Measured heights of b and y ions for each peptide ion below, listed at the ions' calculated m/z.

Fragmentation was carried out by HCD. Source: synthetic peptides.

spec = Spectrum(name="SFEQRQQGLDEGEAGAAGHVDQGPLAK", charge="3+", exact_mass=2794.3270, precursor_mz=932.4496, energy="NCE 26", mzs=[147.113, 218.150, 482.764, 485.308, 511.275, 546.793, 610.823, 613.367, 646.341, 648.310, 728.394, 803.895, 827.462, 852.385, 904.427, 964.521, 984.943, 1021.543, 1074.533, 1091.991, 1092.580, 1163.617, 1184.531, 1189.560, 1220.638, 1289.599, 1318.602], intensities=[50, 50, 50, 25, 75, 50, 25, 75, 50, 25, 25, 25, 50, 50, 50, 50, 25, 100, 75, 50, 50, 25, 25, 50, 75, 25, 25], assignment=["y1", "y2", "y9^2", "y5", "y10^2", "y11^2", "y13^2", "y6", "y14^2", "b5", "y7", "y17^2", "y8", "b16^2", "b7", "y9", "b19^2", "y10", "b9", "b21^2", "y11", "y12", "b23^2", "b10", "y13", "b25^2", "b11"])

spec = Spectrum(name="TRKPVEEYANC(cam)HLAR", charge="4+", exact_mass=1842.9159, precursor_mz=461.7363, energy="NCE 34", mzs=[175.119, 193.629, 242.156, 246.156, 248.653, 258.156, 291.690, 328.668, 335.496, 356.211, 359.240, 385.690, 386.251, 420.732, 421.208, 483.304, 486.898, 495.902, 496.299, 502.264, 502.740, 537.783, 567.261, 582.372, 594.804, 631.783, 656.330, 674.819, 681.317, 711.415, 729.843, 743.349, 770.373, 840.457, 841.410, 1003.521, 1004.473, 1074.558, 1133.516, 1188.601], intensities=[40, 3, 17, 65, 24, 24, 12, 18, 2, 10, 100, 27, 68, 14, 48, 3, 10, 2, 67, 13, 44, 10, 11, 17, 13, 11, 35, 5, 2, 9, 1, 1, 40, 7, 35, 1, 12, 3, 3, 3], assignment=["y1", "b3^2", "b4^2", "y2", "y4^2", "b2", "b5^2", "y5^2", "y8^3", "b6^2", "y3", "y6^2", "b3", "b7^2", "y7^2", "b4", "y12^3", "b12^3", "y4", "b8^2", "y8^2", "b9^2", "y9^2", "b5", "b10^2", "y10^2", "y5", "b11^2", "y11^2", "b6", "y12^2", "b12^2", "y6", "b7", "y7", "b8", "y8", "b9", "y9", "b10"])

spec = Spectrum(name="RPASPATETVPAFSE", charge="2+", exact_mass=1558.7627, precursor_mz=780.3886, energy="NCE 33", mzs=[148.060, 235.092, 254.161, 325.198, 341.188, 382.161, 405.709, 412.230, 453.198, 456.233, 505.767, 550.251, 554.293, 580.320, 649.319, 663.346, 681.368, 810.410, 911.458, 1010.527, 1178.616, 1325.685], intensities=[15, 38, 3, 2, 2, 29, 5, 6, 4, 14, 4, 90, 4, 8, 3, 2, 5, 12, 27, 100, 19, 7], assignment=["y1", "y2", "b2", "b3", "b7^2", "y3", "b8^2", "b4", "y4", "b9^2", "b10^2", "y5", "b11^2", "b6", "y6", "b13^2", "b7", "b8", "b9", "b10", "b12", "b13"])